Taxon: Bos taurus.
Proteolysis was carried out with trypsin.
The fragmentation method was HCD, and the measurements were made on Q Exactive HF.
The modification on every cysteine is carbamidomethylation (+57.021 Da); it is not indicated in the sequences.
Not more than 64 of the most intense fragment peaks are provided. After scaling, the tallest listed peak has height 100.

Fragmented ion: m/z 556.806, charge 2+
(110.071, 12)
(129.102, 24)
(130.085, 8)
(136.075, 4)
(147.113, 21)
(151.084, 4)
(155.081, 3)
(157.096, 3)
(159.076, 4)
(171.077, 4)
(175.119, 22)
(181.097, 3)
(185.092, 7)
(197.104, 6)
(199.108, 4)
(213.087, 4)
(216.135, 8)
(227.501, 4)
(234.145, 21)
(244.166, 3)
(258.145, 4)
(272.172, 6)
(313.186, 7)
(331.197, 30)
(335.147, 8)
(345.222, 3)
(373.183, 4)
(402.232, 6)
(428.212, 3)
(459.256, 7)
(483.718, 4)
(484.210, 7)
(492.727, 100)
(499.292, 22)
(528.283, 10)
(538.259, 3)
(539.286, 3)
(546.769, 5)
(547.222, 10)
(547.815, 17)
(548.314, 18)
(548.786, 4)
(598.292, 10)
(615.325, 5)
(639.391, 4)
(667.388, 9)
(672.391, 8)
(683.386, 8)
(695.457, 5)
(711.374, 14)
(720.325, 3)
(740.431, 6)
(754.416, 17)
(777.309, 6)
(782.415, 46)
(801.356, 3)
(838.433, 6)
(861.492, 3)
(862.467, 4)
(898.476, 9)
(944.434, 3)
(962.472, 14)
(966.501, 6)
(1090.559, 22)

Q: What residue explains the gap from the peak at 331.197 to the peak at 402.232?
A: That is a gap of 71.035, so it matches alanine (A) (residue mass 71.037).

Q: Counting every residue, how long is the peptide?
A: Residue count: 11.

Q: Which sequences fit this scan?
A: DTRPGAIAPSK
Estimated confidence: very high, 99%

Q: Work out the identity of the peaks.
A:
m/z 147.113: y1
m/z 234.145: y2
m/z 331.197: y3
m/z 402.232: y4
m/z 740.431: y8
m/z 499.292: y10++
m/z 373.183: b3
m/z 598.292: b6
m/z 711.374: b7
m/z 782.415: b8
m/z 966.501: b10
m/z 129.102: y1-H2O
m/z 130.085: y1-NH3
m/z 216.135: y2-H2O
m/z 313.186: y3-H2O
m/z 683.386: a7
m/z 754.416: a8

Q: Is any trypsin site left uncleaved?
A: Missed cleavages: none.

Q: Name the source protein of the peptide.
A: KIAA1217 (KIAA1217, A0A3Q1N716), residues 1159 to 1169.